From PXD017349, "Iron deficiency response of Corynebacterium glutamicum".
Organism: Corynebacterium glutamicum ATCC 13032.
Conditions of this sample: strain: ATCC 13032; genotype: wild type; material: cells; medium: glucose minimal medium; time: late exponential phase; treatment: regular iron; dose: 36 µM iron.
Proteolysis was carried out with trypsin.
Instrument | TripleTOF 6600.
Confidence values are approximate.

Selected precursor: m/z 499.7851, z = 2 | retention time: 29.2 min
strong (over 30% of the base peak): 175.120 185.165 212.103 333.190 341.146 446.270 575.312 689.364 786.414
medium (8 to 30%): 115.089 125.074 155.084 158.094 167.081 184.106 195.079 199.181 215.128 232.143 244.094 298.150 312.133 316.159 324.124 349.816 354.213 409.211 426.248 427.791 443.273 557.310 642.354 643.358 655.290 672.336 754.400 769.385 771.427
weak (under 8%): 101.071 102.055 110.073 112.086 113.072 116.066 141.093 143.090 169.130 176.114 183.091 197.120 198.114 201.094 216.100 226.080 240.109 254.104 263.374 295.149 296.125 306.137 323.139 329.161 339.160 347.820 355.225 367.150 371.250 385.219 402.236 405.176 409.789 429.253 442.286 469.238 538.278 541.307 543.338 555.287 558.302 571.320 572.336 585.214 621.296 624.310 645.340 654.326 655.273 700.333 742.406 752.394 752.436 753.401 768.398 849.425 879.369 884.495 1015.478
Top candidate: IVPNEITGR (confident, 99%)
Theoretical neutral mass: 997.5556 Da | Matched intensity: 54% | Source protein: Pyridoxamine 5'-phosphate oxidase (Cgl2536, Q8NMN5) | Taxon: Corynebacterium glutamicum | Precursor neutral mass: 997.556 Da
What each peak is: 175.120 (y1) | 232.143 (y2) | 333.190 (y3) | 446.270 (y4) | 575.312 (y5) | 689.364 (y6) | 786.414 (y7) | 158.094 (y1-NH3) | 316.159 (y3-NH3) | 429.253 (y4-NH3) | 215.128 (y4-NH3^2) | 557.310 (y5-H2O) | 672.336 (y6-NH3) | 768.398 (y7-H2O) | 769.385 (y7-NH3) | 185.165 (a2) | 212.103 (int. PN) | 216.100 (int. NE-CO) | 244.094 (int. NE) | 323.139 (int. PNE-H2O) | 341.146 (int. PNE) | 102.055 (imm E) | 112.086 (imm R-NH3)